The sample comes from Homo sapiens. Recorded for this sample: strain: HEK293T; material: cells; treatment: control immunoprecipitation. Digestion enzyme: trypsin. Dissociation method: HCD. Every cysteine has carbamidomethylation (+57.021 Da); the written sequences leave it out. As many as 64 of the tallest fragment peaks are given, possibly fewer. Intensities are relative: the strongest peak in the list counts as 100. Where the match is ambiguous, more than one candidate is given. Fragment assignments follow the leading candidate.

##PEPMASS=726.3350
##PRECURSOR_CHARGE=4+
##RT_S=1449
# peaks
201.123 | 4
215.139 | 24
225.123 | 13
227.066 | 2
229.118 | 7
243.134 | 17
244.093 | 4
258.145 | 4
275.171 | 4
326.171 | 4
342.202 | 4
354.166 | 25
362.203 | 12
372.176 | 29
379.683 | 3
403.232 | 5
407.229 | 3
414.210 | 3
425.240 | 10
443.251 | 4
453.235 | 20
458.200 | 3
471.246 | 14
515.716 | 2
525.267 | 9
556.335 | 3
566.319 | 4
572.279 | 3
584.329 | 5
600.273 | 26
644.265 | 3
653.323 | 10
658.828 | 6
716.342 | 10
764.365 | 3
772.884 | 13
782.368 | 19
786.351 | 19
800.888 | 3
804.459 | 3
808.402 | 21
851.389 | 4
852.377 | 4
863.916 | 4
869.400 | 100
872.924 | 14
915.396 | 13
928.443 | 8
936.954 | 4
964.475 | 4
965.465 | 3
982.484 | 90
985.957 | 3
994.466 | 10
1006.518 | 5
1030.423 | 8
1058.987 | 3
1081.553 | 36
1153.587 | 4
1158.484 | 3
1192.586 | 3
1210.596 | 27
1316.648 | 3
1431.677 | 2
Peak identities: y2 at 275.171; y7 at 804.459; y9 at 1006.518; y10 at 1153.587; y11 at 1316.648; y11++ at 658.828; y12 at 1431.677; y12++ at 716.342; y13++ at 772.884; y14++ at 808.402; y15++ at 872.924; y16++ at 936.954; y17++ at 994.466; y18++ at 1058.987; b4 at 414.210; b6 at 600.273; b7 at 786.351; b8 at 915.396; b8++ at 458.200; b9 at 1030.423; b9++ at 515.716; b10 at 1158.484; b11++ at 644.265; y2-NH3 at 258.145; y13-NH3++ at 764.365; y15-H2O++ at 863.916; y16-NH3++ at 928.443; y17-NH3++ at 985.957; a6 at 572.279
Proposed peptide: GRAEGEWEDQEALDYFSDKESGKQK
Probability correct: 99%
Modified residues: none | Monoisotopic mass: 2901.3053 Da | Precursor error: +1.9 ppm | Neutral mass: 2901.311 Da | Order not fixed by the main ion series: G1-E4, G5-E6, S17-D18, K19-K23, Q24-K25